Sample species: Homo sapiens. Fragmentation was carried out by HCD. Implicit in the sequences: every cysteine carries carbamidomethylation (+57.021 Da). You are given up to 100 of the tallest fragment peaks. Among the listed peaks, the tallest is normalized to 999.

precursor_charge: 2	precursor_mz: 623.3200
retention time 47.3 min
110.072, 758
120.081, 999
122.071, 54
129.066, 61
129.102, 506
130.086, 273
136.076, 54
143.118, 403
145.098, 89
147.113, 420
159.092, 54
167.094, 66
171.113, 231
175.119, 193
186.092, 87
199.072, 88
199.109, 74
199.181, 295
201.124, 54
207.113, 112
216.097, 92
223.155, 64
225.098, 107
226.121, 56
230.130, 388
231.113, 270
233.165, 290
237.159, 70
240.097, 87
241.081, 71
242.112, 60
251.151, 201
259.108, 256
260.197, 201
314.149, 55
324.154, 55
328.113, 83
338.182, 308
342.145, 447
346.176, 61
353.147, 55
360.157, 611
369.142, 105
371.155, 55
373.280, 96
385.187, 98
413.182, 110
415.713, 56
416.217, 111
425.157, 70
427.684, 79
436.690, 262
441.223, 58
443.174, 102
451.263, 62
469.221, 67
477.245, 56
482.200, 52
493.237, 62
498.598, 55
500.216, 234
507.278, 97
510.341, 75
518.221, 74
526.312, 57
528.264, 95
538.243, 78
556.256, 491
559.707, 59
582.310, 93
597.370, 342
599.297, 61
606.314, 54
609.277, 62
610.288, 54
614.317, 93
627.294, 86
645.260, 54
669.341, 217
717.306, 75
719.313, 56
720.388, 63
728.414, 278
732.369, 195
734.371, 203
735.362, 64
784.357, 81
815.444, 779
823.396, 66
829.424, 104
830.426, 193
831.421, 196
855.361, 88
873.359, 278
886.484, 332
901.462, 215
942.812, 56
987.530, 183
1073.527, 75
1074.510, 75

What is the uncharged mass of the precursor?
It is 1244.625 Da, since (m/z − 1.00728) × 2 gives that value.

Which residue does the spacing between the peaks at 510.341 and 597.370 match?
Difference 87.029, in line with serine (S) (residue mass 87.032).

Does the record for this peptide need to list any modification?
Yes: cyclisation to pyroglutamate on the N-terminus.

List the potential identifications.
[Gln->pyro-Glu]-QFTASMSHLLK
Match confidence: high, 99%

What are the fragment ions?
147.113 [y1], 260.197 [y2], 373.280 [y3], 510.341 [y4], 597.370 [y5], 728.414 [y6], 815.444 [y7], 886.484 [y8], 987.530 [y9], 259.108 [b2], 360.157 [b3], 518.221 [b5], 873.359 [b8], 129.102 [y1-H2O], 130.086 [y1-NH3], 342.145 [b3-H2O], 413.182 [b4-H2O], 500.216 [b5-H2O], 231.113 [a2], 614.317 [precursor-H2O^2], 223.155 [int HL-CO], 225.098 [int SH], 251.151 [int HL], 338.182 [int SHL], 443.174 [int SMSH], 469.221 [int MSHL], 110.072 [immonium H], 120.081 [immonium F]

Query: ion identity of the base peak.
m/z 120.081 is labelled immonium F, which refers to the immonium ion of phenylalanine.

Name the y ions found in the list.
y1, y2, y3, y4, y5, y6, y7, y8 and y9.

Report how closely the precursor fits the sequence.
Calculated m/z: 623.3184; error: +2.5 ppm.